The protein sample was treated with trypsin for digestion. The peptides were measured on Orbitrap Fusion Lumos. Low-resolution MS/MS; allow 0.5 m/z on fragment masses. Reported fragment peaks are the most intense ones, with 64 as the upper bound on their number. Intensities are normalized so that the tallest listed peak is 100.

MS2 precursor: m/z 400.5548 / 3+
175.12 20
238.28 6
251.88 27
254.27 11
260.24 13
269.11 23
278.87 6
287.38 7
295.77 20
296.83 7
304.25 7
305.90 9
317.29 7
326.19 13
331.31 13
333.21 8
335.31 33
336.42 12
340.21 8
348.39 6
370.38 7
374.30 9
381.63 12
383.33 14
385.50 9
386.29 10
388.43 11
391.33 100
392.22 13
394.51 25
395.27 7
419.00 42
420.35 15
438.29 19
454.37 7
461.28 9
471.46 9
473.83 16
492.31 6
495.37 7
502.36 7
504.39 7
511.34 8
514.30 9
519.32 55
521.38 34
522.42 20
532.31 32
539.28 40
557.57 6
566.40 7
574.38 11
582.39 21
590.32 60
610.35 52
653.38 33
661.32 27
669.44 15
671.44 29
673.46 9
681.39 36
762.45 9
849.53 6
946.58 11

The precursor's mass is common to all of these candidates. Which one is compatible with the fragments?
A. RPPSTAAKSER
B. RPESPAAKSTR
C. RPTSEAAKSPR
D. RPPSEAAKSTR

A - RPPSTAAKSER. Matched b and y ions stand at 21 for A, 8 for B, 5 for C and 11 for D.

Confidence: 0.99
Explained peaks: 175.12 (y1) | 304.25 (y2) | 391.33 (y3) | 519.32 (y4) | 260.24 (y4^2) | 590.32 (y5) | 295.77 (y5^2) | 661.32 (y6) | 331.31 (y6^2) | 762.45 (y7) | 381.63 (y7^2) | 849.53 (y8) | 946.58 (y9) | 473.83 (y9^2) | 254.27 (b2) | 438.29 (b4) | 539.28 (b5) | 610.35 (b6) | 305.90 (b6^2) | 681.39 (b7) | 502.36 (y4-NH3) | 333.21 (b3-H2O) | 504.39 (b10-H2O^2) | 392.22 (y3 isotope)